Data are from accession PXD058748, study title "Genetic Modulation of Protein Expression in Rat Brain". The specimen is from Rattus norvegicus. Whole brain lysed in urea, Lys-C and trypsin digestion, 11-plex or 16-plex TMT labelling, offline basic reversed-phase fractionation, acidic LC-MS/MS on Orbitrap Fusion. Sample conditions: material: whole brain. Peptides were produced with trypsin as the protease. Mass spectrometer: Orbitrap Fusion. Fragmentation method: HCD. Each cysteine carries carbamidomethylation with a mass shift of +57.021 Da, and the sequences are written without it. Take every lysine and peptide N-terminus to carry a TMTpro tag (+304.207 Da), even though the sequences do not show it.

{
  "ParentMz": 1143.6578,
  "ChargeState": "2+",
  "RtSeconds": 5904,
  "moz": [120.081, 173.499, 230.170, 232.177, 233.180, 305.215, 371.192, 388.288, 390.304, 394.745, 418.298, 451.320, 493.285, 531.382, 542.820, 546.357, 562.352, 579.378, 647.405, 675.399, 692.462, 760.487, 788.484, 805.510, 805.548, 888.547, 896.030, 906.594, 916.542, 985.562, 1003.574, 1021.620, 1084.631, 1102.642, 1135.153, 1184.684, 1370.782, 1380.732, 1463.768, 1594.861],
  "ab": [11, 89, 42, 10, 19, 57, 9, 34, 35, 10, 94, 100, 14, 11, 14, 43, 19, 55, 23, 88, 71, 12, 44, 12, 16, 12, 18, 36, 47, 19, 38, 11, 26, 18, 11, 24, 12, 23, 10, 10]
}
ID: LQELQSVYDTILQK [99%]
PTMs: only the fixed ones
Monoisotopic mass: 2285.3128 Da
Precursor error: -5.1 ppm
Backbone bonds with an ion: 13 of 13
Order not shown by the fragments: none
Marked peaks: 451.320 is y(1), 579.378 is y(2), 692.462 is y(3), 805.548 is y(4), 906.594 is y(5), 1021.620 is y(6), 1184.684 is y(7), 1370.782 is y(9), 418.298 is b(1), 546.357 is b(2), 675.399 is b(3), 788.484 is b(4), 916.542 is b(5), 1003.574 is b(6), 1102.642 is b(7), 1380.732 is b(9), 1594.861 is b(11), 562.352 is y(2)-NH3, 985.562 is b(6)-H2O, 1084.631 is b(7)-H2O, 1463.768 is b(10)-H2O, 390.304 is a(1), 647.405 is a(3), 760.487 is a(4), 888.547 is a(5), 1135.153 is p-NH3++, 371.192 is internal-QEL, 305.215 is intact tag